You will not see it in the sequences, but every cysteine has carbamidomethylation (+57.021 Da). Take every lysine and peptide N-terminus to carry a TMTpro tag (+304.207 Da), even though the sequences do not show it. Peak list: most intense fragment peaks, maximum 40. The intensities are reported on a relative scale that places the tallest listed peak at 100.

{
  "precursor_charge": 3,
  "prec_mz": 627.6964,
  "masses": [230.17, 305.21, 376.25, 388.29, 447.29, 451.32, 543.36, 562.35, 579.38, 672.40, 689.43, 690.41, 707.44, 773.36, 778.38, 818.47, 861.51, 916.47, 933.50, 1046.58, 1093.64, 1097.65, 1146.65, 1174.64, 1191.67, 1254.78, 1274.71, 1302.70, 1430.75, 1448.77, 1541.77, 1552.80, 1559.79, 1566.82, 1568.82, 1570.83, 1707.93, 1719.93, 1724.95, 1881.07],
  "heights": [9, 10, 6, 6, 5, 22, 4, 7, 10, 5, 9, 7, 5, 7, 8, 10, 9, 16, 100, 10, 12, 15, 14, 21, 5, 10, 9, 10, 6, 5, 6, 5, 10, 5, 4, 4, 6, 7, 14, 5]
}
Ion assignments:
ion	m/z
whole tag	305.21
y1	451.32
b2-NH3	543.36
y2-NH3	562.35
y2	579.38
b3-NH3	672.40
b3	689.43
y3-NH3	690.41
y3	707.44
b4	818.47
b5-NH3	916.47
b5	933.50
b6	1046.58
a7	1146.65
b7	1174.64
a8	1274.71
b8	1302.70
b9	1430.75
parent	1881.07
Leading candidate: RVEEDIQQQK
Confidence: 99%
PTMs: only the fixed ones
Elemental formula: C68[13C]14H139N19[15N]4O26
Theoretical neutral mass: 1880.0613 Da
Intensity explained: 64%
Bond coverage: 7 of 9
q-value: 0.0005
Protein match: Desmoplakin (DSP, P15924)
Observed mass: 1880.067 Da
Order not fixed by the main ion series: R1-E3

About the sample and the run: The sample originates from Homo sapiens. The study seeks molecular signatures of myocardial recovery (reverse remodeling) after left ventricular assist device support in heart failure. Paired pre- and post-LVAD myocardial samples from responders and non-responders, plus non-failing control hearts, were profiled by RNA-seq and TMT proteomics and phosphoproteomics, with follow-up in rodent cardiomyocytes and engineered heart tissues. The digestion used trypsin. These spectra were measured on Q Exactive HF-X. Fragment peaks have been charge-reduced to 1+ wherever their charge could be determined.